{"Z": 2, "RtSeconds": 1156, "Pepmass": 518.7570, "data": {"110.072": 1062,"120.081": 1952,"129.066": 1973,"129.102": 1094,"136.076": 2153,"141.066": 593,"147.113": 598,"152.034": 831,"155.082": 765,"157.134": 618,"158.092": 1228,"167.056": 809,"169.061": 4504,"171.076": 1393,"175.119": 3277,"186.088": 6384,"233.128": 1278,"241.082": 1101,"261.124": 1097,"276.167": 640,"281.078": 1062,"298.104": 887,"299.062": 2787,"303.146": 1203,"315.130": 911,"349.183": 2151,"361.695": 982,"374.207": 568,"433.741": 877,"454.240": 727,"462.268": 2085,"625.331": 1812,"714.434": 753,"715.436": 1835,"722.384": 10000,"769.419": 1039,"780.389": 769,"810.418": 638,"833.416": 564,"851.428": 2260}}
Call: GQEPYLSSR (confidence 99%)
PTMs: none
Elemental formula: C44H69N13O16
Theoretical neutral mass: 1035.4985 Da
Intensity explained: 63%
Cleavages seen: 6 of 8
From protein: Spectrin beta chain, non-erythrocytic 1 (SPTBN1, Q01082)
Precursor neutral mass: 1035.499 Da
Termini: one end was not made by the enzyme
Order not shown by the fragments: G1-Q2
Peak identities: y1 +R (175.119); y3 +SS (349.183); y4 +L (462.268); y5 +Y (625.331); y6 +P (722.384); y6++ (361.695); y7 +E (851.428); b2 +GQ (186.088); b3 +E (315.130); y7-H2O (833.416); b2-NH3 (169.061); b3-NH3 (298.104); a2 (158.092); internal PY-CO (233.128); internal PY (261.124); internal PYL (374.207); immonium Y (136.076)

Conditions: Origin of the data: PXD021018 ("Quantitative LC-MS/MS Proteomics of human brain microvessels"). The sample is from Homo sapiens. Label-free quantitative proteomics of microvessels isolated from human brain samples to measure drug-metabolizing enzymes, transporters and other proteins for use in physiologically based pharmacokinetic models. The samples are individual donor brains. Sample details: material: brain microvessels; extract: tryptic peptides (FASP). Protease used: trypsin. Run on Q Exactive HF, fragmented with HCD.